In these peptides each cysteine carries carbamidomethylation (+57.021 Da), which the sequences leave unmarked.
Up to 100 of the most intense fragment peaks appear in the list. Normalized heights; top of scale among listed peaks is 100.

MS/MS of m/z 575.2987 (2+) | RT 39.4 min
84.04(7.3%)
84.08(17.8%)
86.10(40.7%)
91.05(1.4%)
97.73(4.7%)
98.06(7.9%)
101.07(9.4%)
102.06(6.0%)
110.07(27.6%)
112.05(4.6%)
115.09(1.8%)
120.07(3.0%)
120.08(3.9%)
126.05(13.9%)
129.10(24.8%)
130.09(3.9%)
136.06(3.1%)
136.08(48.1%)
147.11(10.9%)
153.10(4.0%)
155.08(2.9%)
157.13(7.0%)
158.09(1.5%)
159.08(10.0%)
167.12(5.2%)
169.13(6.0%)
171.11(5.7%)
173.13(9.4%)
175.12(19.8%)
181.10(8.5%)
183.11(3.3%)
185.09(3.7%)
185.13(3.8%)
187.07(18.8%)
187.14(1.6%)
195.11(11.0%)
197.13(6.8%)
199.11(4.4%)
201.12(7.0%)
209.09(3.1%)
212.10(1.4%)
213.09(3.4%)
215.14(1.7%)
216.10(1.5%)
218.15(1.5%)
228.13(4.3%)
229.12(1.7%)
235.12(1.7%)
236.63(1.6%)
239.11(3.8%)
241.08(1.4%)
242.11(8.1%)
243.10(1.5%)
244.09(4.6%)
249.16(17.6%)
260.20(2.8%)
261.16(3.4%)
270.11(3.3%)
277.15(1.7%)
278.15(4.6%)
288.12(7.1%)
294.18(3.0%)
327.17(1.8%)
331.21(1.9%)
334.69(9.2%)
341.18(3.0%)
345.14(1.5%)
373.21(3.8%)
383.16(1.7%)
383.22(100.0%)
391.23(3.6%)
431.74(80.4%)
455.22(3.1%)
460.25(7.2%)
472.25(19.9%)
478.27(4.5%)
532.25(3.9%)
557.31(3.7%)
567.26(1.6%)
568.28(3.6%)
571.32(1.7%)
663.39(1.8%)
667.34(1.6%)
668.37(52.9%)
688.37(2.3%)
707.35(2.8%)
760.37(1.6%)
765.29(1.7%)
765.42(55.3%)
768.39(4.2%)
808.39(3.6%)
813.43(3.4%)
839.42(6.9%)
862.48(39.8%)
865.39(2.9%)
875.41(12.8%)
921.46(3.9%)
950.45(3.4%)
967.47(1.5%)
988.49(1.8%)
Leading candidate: DATPPPVPAER, probability 0.99
PTMs: none
Chemical formula: C50H80N14O17
Calculated monoisotopic mass: 1148.5826 Da
Error: +0.2 ppm
Cleavages seen: 7 of 10
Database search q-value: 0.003
Source protein: DmX-like protein 2 (Dmxl2, Q8BPN8)
Residues: 2427-2437
Neutral mass: 1148.583 Da
Order not fixed by the main ion series: D1-A2, P8-E10
Assignments:
383.22 y7^2
431.74 y8^2
765.42 y7
668.37 y6
862.48 y8
472.25 y4
175.12 y1
187.07 b2
195.11 int PP
159.08 a2
334.69 y6^2
181.10 int TP-H2O
84.04 immonium E-H2O
288.12 b3
197.13 int PV
169.13 int PV-CO
102.06 immonium E
171.11 int TP-CO
167.12 int PP-CO
199.11 int TP
391.23 int PPPV
270.11 b3-H2O
455.22 y4-NH3
294.18 int PPV
571.32 y5
277.15 y5-H2O^2
158.09 y1-NH3

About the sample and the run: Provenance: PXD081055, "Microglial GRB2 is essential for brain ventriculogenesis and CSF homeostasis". Species: Mus musculus. The sample was digested using trypsin. Spectra from Q Exactive Plus, fragmentation method HCD.